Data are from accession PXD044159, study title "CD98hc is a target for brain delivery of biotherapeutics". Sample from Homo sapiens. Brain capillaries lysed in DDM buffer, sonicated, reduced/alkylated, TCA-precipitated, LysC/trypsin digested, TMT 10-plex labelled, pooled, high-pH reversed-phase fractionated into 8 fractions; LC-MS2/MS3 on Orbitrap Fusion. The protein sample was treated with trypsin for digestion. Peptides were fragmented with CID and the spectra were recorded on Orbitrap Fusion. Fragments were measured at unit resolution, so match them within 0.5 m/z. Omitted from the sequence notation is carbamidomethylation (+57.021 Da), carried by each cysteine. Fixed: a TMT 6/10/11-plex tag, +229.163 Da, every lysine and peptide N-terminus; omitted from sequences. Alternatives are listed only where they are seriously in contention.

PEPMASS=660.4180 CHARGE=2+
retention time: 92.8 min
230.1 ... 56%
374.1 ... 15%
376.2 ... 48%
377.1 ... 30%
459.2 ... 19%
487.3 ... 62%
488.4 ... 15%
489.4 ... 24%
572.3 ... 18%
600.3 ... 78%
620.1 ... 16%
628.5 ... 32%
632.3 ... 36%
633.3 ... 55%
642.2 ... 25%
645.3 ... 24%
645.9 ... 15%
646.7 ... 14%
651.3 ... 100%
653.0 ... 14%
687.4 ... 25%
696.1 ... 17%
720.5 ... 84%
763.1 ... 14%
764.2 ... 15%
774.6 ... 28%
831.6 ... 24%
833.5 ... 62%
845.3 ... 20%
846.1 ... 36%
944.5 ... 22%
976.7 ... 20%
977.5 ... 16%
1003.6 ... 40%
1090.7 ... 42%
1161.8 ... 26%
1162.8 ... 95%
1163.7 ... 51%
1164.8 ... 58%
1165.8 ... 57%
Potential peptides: {"SGLLSGSIK": "99%"}
Bonds covered: 7 of 8; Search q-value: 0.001; Protein match: Tensin-1 (TNS1, Q9HBL0); Protein's organism: Homo sapiens; Observed mass: 1318.821 Da; Specificity: one end was not made by the enzyme; Order not fixed by the main ion series: G6-S7
Identified fragments:
- 374.1: b2
- 376.2: y1
- 459.2: a3
- 487.3: b3
- 488.4: b3 isotope
- 489.4: y2
- 600.3: b4
- 633.3: y4
- 651.3: p-18^2
- 687.4: b5
- 720.5: y5
- 831.6: b7
- 833.5: y6
- 944.5: b8
- 1003.6: y8